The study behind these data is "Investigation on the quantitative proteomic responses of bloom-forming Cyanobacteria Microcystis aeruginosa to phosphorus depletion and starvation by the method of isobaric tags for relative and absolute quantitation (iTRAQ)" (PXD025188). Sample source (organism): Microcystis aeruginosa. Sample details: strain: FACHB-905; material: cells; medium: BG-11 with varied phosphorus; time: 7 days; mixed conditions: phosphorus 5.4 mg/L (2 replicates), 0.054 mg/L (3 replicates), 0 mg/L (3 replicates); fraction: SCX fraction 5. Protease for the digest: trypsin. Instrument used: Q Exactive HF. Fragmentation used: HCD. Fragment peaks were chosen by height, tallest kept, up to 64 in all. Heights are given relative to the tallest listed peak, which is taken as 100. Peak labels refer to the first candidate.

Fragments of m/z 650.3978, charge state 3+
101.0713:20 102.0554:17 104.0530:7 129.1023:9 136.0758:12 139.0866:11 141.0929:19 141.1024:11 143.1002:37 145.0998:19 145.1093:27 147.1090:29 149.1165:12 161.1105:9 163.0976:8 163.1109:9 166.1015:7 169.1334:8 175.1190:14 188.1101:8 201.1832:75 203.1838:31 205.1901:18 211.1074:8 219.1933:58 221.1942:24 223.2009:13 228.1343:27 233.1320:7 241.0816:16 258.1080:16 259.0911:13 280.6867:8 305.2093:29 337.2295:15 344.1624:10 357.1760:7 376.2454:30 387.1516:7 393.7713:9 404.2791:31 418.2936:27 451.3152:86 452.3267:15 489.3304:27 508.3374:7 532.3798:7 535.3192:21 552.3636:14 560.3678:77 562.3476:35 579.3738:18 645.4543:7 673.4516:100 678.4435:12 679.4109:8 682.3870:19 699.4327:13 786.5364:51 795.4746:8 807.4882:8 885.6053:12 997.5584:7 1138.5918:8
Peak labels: 451.3152 -> y1 +K[iTRAQ8plex], 579.3738 -> y2 +Q, 678.4435 -> y3 +V, 807.4882 -> y4 +E, 376.2454 -> b1 +[iTRAQ8plex]-A, 489.3304 -> b2 +L, 560.3678 -> b3 +A, 673.4516 -> b4 +L, 786.5364 -> b5 +I, 885.6053 -> b6 +V, 562.3476 -> y2-NH3, 532.3798 -> a3, 645.4543 -> a4, 357.1760 -> int. VQE, 387.1516 -> int. QEE, 101.0713 -> Imm-Q, 102.0554 -> Imm-E, 305.2093 -> intact tag
Putative peptide: [iTRAQ8plex]-ALALIVQEEVQK[iTRAQ8plex], probability 99%
Monoisotopic mass: 1948.1818 Da
Precursor mass error: -5.3 ppm
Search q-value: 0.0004
From protein: Histidinol dehydrogenase (hisD, B0JVF7)
Protein positions: 277-288
Protein's organism: Microcystis aeruginosa
Measured neutral mass: 1948.172 Da
Order not shown by the fragments: Q7-E8